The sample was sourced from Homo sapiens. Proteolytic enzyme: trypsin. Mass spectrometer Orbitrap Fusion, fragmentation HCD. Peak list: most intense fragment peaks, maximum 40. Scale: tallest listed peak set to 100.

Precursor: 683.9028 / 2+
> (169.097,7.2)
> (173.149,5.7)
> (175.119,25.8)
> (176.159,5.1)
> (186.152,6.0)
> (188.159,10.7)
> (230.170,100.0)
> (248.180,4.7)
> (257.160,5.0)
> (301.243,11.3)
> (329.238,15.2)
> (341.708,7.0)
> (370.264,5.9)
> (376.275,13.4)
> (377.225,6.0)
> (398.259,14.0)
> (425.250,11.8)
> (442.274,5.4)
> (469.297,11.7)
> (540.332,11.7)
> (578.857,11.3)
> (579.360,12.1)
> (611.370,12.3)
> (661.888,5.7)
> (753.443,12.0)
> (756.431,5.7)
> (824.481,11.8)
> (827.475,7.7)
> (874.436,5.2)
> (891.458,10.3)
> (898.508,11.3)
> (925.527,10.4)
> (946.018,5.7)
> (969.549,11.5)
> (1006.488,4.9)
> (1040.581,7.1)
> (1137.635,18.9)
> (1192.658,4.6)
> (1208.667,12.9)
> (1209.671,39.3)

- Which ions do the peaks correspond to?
  y(1) (175.119) | y(4) (442.274) | y(8) (756.431) | y(9) (827.475) | y(10) (898.508) | y(11) (969.549) | y(12) (1040.581) | b(2) (398.259) | b(3) (469.297) | b(4) (540.332) | b(5) (611.370) | b(7) (753.443) | b(8) (824.481) | b(9) (925.527) | y(2)-17 (257.160) | y(4)-17 (425.250) | a(2) (370.264) | intact tag (230.170)

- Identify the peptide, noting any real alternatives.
  [TMT6plex]-PAAAAAAATPAVR, 99%

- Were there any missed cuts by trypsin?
  None present.